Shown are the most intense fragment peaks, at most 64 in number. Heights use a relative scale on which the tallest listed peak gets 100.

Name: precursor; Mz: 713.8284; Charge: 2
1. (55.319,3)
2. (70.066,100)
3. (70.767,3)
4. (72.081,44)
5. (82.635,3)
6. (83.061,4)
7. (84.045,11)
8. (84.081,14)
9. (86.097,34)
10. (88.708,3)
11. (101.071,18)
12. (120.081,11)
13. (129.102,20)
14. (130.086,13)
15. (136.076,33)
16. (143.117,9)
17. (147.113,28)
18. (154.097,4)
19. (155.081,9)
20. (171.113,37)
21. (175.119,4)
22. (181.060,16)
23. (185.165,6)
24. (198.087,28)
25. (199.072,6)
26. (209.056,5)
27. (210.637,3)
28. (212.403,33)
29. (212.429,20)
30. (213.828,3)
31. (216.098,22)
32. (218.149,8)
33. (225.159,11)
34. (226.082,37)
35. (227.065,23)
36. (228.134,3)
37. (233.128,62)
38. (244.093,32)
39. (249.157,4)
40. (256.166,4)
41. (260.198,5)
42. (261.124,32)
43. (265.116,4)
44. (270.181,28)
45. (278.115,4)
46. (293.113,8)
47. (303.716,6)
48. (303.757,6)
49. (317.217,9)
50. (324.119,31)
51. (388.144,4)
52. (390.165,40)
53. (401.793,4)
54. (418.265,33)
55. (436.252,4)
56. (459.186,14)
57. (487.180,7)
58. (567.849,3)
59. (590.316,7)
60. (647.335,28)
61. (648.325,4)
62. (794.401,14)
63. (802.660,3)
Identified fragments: 147.11 [y1], 260.20 [y2], 317.22 [y3], 418.27 [y4], 590.32 [y6], 647.34 [y7], 794.40 [y8], 244.09 [b2], 129.10 [y1-H2O], 130.09 [y1-NH3], 226.08 [b2-H2O], 227.07 [b2-NH3], 324.12 [b3-NH3], 487.18 [b4-NH3], 101.07 [a1], 216.10 [a2], 143.12 [internal GL-CO], 171.11 [internal GL], 233.13 [internal PY-CO], 261.12 [internal PY], 265.12 [internal YE-CO], 293.11 [internal YE], 390.17 [internal PYE], 70.07 [Imm-P], 84.05 [Imm-E-H2O], 84.08 [Imm-K-NH3], 86.10 [Imm-L/I], 120.08 [Imm-F], 136.08 [Imm-Y]
Putative IDs:
  QDPYEFGGDTGLK (prob. 0.99)
Modified residues: none | Formula: C63H91N15O23 | Theoretical neutral mass: 1425.6412 Da | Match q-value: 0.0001 | Species: Fructobacillus tropaeoli | Neutral mass: 1425.642 Da | Residues whose order the peaks leave open: Q1-D2, P3-E5, G8-D9

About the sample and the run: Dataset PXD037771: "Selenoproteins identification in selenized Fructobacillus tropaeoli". Sample: Fructobacillus tropaeoli. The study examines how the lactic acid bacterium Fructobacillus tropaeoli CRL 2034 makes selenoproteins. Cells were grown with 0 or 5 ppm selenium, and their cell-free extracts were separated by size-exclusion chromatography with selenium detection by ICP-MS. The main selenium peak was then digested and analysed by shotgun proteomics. Sample details: strain: CRL 2034; material: cell-free extract; medium: MRSf; time: 24 h growth; extract: size-exclusion chromatography selenium peak fraction, trypsin digest. Proteins were proteolysed with trypsin. Fragmentation: HCD; instrument: Q Exactive HF.